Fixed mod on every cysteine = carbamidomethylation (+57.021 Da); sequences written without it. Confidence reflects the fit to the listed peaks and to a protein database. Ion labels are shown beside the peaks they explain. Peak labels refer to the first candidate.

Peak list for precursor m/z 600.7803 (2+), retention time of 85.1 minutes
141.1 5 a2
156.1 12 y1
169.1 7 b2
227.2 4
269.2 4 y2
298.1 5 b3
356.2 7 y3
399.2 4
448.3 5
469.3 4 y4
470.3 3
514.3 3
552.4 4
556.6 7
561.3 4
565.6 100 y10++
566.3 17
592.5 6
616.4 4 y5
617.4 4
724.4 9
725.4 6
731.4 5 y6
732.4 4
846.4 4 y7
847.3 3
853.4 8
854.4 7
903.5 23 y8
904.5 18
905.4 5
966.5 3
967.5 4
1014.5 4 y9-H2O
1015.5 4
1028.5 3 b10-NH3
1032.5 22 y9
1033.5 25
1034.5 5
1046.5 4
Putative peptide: APEGDDFLSLH, 0.99
Modified residues: none; Monoisotopic mass: 1199.5459 Da; Error: +0.1 ppm; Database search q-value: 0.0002; Source protein: Splicing factor, arginine/serine-rich 19 (SCAF1, Q9H7N4); Protein positions: 440-450; Measured neutral mass: 1199.546 Da; Cleavage: one end was not made by the enzyme

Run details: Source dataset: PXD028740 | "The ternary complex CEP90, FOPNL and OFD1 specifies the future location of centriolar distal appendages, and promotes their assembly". Source species: Homo sapiens. Recorded for this sample: strain: HEK293 Flp-In T-REx; material: centrosome-nucleus complexes; extract: streptavidin pull-down (BioID). Digestion protease: trypsin. Instrument: Orbitrap Fusion (fragmentation by CID). Fragment m/z values are accurate only to about 0.5.